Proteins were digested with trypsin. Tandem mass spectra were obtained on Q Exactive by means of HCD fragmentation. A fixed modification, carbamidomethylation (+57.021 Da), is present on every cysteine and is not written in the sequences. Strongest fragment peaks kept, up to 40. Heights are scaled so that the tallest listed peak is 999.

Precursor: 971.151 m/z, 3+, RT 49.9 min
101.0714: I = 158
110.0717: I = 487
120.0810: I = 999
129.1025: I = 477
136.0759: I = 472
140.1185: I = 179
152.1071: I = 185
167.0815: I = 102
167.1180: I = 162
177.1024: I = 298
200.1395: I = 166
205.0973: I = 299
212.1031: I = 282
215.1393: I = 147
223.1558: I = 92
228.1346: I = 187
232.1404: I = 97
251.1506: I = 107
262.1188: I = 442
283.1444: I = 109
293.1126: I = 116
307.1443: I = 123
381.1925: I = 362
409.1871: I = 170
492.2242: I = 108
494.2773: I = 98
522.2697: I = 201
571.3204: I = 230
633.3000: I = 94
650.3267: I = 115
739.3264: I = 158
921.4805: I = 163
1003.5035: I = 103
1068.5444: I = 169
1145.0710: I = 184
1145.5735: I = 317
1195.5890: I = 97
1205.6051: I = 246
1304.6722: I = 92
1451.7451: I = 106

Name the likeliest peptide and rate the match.
GFGFITPADGSK[Crotonyl]DVFVHFSAIQGNGFK [0.99]

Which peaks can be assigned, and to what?
120.0810 imm. F, 110.0717 imm. H, 129.1025 y1-H2O, 262.1188 b3, 381.1925 a4, 1145.5735 y21^2 iso1, 205.0973 b2, 177.1024 a2, 1205.6051 y11, 522.2697 b5, 1145.0710 y21^2, 409.1871 b4, 1068.5444 y10, 921.4805 y9, 101.0714 imm. Q, 215.1393 int(IT), 650.3267 y6, 1451.7451 y13, 1003.5035 y18^2, 494.2773 a5, 1195.5890 b22^2, 633.3000 y6-NH3, 1304.6722 y12